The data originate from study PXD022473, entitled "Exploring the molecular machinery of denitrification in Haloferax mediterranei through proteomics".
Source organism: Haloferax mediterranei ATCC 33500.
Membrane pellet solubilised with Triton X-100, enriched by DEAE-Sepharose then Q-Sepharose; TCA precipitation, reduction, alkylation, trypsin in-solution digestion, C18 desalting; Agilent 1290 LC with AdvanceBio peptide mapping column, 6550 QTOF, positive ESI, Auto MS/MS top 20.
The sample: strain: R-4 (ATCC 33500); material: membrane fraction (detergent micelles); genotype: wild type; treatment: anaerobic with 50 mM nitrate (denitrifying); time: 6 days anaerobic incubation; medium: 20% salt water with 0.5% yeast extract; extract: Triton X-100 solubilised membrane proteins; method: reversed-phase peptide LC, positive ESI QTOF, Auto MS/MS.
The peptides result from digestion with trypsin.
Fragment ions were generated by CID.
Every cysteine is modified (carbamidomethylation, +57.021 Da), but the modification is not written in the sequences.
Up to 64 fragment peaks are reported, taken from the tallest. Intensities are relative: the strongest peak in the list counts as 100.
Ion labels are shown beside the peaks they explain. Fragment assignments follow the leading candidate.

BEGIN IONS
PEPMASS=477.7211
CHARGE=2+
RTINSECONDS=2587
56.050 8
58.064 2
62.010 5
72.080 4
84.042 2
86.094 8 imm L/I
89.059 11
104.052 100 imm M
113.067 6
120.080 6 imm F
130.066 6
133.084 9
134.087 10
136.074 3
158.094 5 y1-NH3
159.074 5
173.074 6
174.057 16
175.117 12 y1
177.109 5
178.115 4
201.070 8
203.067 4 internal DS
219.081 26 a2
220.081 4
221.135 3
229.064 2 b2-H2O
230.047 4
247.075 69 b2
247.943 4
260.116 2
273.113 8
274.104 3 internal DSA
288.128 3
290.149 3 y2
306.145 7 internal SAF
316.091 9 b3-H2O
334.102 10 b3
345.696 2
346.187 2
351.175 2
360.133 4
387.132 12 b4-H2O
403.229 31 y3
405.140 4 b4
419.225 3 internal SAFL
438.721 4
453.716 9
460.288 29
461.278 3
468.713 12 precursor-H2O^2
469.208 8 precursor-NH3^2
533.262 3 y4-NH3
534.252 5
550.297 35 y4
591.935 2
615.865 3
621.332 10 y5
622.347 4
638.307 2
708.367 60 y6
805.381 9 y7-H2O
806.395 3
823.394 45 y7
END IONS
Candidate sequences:
1) MDSAFLDR [0.99]
PTMs: none | Molecular formula: C40H63N11O14S | Precursor mass error: -0.0 ppm | Matched intensity: 70% | Bonds covered: 7 of 7 | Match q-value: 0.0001 | From protein: A-type ATP synthase subunit A (atpA, I3R1D1) | Taxon: Haloferax mediterranei | Measured neutral mass: 953.428 Da | Residues the ladder does not order: none